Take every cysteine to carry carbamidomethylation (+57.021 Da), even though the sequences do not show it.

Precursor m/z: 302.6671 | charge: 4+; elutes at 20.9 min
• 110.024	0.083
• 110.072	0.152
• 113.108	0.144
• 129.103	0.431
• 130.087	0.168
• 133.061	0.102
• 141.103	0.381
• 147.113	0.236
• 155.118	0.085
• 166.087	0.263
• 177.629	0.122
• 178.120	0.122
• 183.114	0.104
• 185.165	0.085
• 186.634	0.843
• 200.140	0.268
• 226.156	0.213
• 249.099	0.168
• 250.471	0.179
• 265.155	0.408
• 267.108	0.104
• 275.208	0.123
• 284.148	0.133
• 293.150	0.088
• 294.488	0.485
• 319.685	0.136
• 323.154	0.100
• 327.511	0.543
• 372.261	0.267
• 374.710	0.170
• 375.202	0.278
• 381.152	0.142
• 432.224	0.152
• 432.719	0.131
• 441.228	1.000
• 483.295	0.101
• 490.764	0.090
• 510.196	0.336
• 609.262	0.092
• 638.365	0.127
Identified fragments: 147.113 (y1); 275.208 (y2); 372.261 (y3); 186.634 (y3(2+)); 638.365 (y5); 319.685 (y5(2+)); 441.228 (y7(2+)); 294.488 (y7(3+)); 490.764 (y8(2+)); 327.511 (y8(3+)); 129.103 (y1-H2O); 130.087 (y1-NH3); 178.120 (y3-NH3(2+)); 483.295 (y4-H2O); 374.710 (y6-H2O(2+)); 375.202 (y6-NH3(2+)); 432.224 (y7-H2O(2+)); 432.719 (y7-NH3(2+)); 200.140 (a2); 226.156 (int(PK)); 249.099 (int(HE-H2O)); 267.108 (int(HE)); 381.152 (int(DQH)); 510.196 (int(DQHE)); 110.072 (imm H)
Rank 1: NLVDQHEPKK
Confidence: 99%
Modifications: none
Elemental formula: C52H86N16O17
Monoisotopic mass: 1206.6357 Da
Precursor mass error: +3.0 ppm
Intensity explained: 74%
Cleavages seen: 6 of 9

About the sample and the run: Taxon: Homo sapiens. The digesting enzyme was trypsin. How were the ions fragmented? By HCD.